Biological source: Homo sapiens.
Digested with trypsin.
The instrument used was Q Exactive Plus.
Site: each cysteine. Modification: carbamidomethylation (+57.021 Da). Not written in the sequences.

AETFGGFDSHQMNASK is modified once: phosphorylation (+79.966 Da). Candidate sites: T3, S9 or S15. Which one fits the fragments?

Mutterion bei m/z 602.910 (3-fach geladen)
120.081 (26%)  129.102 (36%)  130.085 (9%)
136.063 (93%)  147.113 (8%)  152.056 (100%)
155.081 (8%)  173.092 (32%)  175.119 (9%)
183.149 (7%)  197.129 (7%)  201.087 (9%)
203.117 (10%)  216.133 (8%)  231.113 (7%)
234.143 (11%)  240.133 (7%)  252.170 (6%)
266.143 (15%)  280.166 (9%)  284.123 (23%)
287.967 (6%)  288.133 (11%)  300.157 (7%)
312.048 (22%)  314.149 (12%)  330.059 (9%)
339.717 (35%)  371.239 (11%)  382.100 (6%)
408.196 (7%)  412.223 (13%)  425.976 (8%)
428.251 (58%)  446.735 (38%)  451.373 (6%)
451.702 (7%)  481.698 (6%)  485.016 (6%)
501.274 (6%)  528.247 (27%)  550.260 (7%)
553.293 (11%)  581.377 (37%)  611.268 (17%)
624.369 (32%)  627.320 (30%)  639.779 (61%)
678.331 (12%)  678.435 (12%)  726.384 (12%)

The site is T3, and the peptide is written AET(ph)FGGFDSHQMNASK. The site that agrees with y8²⁺ at 451.702, y11²⁺ at 611.268 and y12²⁺ at 639.779 is T3 and not S9. What is seen for y11²⁺ at 611.268, y12²⁺ at 639.779 and y6 at 678.331 fits T3 and does not fit S15.

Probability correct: 99%
Annotation: 120.081: F immonium, 129.102: y1-H2O, 130.085: y1-NH3, 147.113: y1, 173.092: a2, 201.087: b2, 216.133: y2-H2O, 234.143: y2, 284.123: b3-H3PO4, 382.100: b3, 408.196: y7²⁺, 451.702: y8²⁺, 550.260: y5, 611.268: y11²⁺, 639.779: y12²⁺, 678.331: y6